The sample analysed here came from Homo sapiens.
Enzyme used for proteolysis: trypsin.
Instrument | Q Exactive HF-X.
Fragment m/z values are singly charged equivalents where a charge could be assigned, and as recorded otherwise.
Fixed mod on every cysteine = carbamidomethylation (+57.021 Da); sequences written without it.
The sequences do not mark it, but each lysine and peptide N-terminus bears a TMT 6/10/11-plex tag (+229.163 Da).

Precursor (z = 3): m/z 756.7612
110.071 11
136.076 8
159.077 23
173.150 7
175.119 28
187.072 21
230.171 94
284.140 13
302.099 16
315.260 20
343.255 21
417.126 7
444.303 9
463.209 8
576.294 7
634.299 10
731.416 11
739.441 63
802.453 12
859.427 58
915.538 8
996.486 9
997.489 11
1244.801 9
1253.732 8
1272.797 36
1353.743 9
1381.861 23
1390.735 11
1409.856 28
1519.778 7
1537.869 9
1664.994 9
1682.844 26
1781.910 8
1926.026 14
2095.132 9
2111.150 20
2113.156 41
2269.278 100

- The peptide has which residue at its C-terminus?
  It is arginine (R).

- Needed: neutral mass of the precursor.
  From (m/z − 1.00728) × 3 we get 2267.262 Da.

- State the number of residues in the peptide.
  A total of 15 residues.

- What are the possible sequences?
  ITASEALKHPWICQR, probability 99%

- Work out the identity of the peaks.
  immonium H (110.071), y1 (175.119), cleaved tag (230.171), a1 (315.260), b1 (343.255), b2 (444.303), y3 (463.209), y4 (576.294), b5 (731.416), b6 (802.453), y6 (859.427), b7 (915.538), y7 (996.486), y7 isotope (997.489), a8 (1244.801), b8 (1272.797), y8 (1353.743), a9 (1381.861), b9 (1409.856), y10 (1537.869), y14 (1926.026)

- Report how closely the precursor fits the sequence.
  Expected m/z 756.7611; deviation +0.1 ppm.

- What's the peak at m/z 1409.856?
  m/z: 1409.856 | Ion: b9 | Description: the first 9 residues (ITASEALKH), charge 1+

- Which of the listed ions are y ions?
  y1, y3, y4, y6, y7, y8, y10 and y14.